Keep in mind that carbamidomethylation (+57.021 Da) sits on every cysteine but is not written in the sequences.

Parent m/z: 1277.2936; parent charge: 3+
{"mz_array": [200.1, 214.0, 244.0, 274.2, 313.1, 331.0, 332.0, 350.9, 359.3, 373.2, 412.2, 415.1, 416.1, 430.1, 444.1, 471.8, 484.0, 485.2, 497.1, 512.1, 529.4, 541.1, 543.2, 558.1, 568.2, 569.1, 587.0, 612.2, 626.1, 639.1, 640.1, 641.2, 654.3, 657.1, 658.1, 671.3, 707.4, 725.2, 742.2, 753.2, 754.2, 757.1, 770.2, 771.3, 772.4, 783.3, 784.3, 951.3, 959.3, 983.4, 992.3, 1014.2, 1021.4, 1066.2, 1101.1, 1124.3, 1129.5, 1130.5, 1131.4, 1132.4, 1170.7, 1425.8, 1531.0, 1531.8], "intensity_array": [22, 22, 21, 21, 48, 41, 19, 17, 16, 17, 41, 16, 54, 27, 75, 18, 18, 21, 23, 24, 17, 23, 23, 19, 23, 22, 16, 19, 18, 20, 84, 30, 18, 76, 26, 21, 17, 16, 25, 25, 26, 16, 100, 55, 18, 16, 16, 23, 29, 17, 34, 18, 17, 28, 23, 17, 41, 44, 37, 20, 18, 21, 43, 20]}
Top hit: MAAGIVNIPIPGSEQAAYVVHIFPSCDFANENLER (possible, 60%)
Ions assigned: 770.2 (b8), 657.1 (b7), 444.1 (b5), 771.3 (b8 iso1), 416.1 (a5), 313.1 (b4-H2O), 1531.0 (y27++), 331.0 (b4), 1129.5 (y30+++), 992.3 (y8), 658.1 (b7 iso1), 753.2 (b8-NH3), 543.2 (b6), 1425.8 (y25++), 639.1 (b7-H2O)

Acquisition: The study's record names Drosophila melanogaster and Homo sapiens. Proteolytic enzyme: trypsin. Tandem mass spectra were obtained on Orbitrap Fusion. Expect fragment mass errors of up to 0.5 m/z.